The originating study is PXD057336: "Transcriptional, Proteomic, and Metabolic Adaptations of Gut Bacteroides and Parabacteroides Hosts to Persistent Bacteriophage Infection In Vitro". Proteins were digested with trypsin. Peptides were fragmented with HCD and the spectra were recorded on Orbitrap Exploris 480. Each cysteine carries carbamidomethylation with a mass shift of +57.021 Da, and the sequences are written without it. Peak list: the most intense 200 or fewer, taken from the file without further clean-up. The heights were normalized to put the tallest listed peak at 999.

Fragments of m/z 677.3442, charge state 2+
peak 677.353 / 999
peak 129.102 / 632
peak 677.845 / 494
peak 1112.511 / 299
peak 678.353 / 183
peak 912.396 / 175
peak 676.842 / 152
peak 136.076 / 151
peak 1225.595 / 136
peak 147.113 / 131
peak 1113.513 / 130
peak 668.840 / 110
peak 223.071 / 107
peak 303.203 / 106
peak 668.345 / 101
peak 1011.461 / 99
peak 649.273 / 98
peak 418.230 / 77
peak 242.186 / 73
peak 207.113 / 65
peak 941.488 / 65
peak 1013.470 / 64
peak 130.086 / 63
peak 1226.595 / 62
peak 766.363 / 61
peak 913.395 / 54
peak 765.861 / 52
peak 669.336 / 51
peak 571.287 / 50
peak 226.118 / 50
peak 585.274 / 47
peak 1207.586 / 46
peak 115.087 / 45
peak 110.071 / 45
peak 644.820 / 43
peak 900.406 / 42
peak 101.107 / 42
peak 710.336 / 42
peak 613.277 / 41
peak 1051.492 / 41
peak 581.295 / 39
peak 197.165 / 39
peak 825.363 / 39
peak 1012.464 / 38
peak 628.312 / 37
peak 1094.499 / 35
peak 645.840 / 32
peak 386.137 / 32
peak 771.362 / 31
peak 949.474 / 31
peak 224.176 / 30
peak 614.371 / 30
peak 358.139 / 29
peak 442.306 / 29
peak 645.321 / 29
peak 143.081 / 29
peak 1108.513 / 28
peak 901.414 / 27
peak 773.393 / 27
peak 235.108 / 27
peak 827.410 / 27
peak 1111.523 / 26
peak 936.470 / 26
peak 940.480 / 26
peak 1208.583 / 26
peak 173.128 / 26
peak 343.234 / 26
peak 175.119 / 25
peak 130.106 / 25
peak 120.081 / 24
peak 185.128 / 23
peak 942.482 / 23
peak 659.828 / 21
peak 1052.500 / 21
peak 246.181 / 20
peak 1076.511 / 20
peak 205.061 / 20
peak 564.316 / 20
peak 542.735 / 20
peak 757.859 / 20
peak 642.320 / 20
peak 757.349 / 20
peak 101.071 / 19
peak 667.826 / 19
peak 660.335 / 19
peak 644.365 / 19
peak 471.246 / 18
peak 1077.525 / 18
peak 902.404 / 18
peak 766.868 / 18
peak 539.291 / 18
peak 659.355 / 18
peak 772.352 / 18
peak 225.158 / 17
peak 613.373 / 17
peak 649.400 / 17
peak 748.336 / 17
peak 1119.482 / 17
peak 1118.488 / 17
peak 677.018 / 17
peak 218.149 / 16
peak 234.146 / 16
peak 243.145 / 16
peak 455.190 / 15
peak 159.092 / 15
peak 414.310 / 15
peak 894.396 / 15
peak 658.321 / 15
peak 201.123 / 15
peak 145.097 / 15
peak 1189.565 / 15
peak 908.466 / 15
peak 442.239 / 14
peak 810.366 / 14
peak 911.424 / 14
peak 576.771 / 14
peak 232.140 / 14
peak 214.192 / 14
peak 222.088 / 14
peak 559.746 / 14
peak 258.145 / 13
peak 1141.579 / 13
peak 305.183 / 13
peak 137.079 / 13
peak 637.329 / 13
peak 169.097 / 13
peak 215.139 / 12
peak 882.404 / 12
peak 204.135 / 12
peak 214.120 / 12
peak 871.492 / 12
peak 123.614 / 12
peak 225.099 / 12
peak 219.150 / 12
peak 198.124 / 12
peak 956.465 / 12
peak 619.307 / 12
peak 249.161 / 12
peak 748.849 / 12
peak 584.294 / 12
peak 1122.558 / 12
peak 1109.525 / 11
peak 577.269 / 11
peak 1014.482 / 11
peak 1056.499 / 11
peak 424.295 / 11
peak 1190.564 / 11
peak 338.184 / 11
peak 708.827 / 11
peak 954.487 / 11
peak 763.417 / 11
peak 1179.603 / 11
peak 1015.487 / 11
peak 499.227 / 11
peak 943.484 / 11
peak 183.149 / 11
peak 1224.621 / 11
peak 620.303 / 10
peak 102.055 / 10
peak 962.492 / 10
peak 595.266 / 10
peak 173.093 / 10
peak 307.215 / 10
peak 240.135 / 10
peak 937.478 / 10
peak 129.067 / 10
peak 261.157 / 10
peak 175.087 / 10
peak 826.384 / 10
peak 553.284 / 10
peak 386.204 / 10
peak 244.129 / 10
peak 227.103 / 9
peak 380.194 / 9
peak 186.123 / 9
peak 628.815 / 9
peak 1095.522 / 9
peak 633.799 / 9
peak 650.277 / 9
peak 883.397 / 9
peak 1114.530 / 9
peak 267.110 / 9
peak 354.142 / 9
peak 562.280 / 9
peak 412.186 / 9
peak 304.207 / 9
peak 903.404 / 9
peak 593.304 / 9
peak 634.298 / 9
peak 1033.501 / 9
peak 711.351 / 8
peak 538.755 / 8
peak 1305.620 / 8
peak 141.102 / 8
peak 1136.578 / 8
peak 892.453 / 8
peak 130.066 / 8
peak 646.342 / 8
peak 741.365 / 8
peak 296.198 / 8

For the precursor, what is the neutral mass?
The neutral mass is 1352.674 Da, from (m/z − 1.00728) × 2.

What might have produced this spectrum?
KLTVSDEYN(deam)GVK
Probability correct: 99%

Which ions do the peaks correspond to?
| m/z | ion |
|---|---|
| 101.107 | a1+ |
| 102.055 | imm E |
| 129.102 | y1-H2O+ |
| 130.086 | y1-NH3+ |
| 130.106 | y1-H2O+ M+1 |
| 136.076 | imm Y |
| 137.079 | imm Y M+1 |
| 147.113 | y1+ |
| 173.128 | internal-TV-CO |
| 201.123 | internal-TV |
| 214.192 | a2+ |
| 215.139 | internal-LT |
| 224.176 | b2-H2O+ |
| 225.158 | b2-NH3+ |
| 242.186 | b2+ |
| 246.181 | y2+ |
| 303.203 | y3+ |
| 304.207 | y3+ M+1 |
| 343.234 | b3+ |
| 414.310 | a4+ |
| 418.230 | y4+ |
| 424.295 | b4-H2O+ |
| 442.306 | b4+ |
| 581.295 | y5+ |
| 644.365 | b6+ |
| 668.345 | prec-H2O++ |
| 668.840 | prec-NH3++ |
| 669.336 | prec-NH3++ M+1 |
| 677.353 | prec++ |
| 710.336 | y6+ |
| 825.363 | y7+ |
| 912.396 | y8+ |
| 913.395 | y8+ M+1 |
| 936.470 | b8+ |
| 937.478 | b8+ M+1 |
| 1011.461 | y9+ |
| 1012.464 | y9+ M+1 |
| 1051.492 | b9+ |
| 1052.500 | b9+ M+1 |
| 1094.499 | y10-H2O+ |
| 1108.513 | b10+ |
| 1109.525 | b10+ M+1 |
| 1112.511 | y10+ |
| 1113.513 | y10+ M+1 |
| 1189.565 | b11-H2O+ |
| 1190.564 | b11-H2O+ M+1 |
| 1207.586 | b11+ |
| 1208.583 | b11+ M+1 |
| 1225.595 | y11+ |
| 1226.595 | y11+ M+1 |

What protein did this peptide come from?
Large ribosomal subunit protein bL34 (rpmH, A0A139KUG8, Bacteroides intestinalis), residues 41 to 52.

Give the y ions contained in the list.
y1, y2, y3, y4, y5, y6, y7, y8, y9, y10 and y11.

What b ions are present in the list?
b2, b3, b4, b6, b8, b9, b10 and b11.

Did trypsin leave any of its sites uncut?
1 missed, following K1.